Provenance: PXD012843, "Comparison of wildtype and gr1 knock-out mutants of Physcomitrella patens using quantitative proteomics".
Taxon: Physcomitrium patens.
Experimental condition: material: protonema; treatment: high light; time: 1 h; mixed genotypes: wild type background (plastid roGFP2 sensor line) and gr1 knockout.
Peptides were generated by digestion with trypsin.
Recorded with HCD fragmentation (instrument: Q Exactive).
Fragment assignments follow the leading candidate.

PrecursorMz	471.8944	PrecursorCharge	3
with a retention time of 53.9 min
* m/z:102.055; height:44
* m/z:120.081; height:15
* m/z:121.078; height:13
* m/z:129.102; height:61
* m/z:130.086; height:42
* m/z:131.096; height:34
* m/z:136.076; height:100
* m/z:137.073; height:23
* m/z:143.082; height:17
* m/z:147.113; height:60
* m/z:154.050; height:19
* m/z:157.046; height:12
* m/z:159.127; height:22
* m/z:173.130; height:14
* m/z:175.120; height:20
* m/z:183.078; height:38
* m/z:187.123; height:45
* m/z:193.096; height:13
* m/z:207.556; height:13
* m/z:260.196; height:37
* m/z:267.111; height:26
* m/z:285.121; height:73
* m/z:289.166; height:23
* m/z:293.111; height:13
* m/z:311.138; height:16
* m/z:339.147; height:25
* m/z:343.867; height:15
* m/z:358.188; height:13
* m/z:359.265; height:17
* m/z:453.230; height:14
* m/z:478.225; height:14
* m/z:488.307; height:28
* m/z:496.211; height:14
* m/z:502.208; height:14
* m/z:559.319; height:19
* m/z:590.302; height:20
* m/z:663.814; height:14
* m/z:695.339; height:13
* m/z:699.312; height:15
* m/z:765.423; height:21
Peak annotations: 147.113 y1 +K, 260.196 y2 +I, 359.265 y3 +V, 488.307 y4 +E, 590.302 y10^2+, 663.814 y11^2+ +M[Oxidation], 129.102 y1-H2O, 130.086 y1-NH3, 502.208 b4-H2O, 102.055 immonium E, 136.076 immonium Y
Proposed peptide: SM[Oxidation]REEGGYEVIK, 99%
Elemental formula: C59H96N16O22S | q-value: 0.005 | Observed mass: 1412.661 Da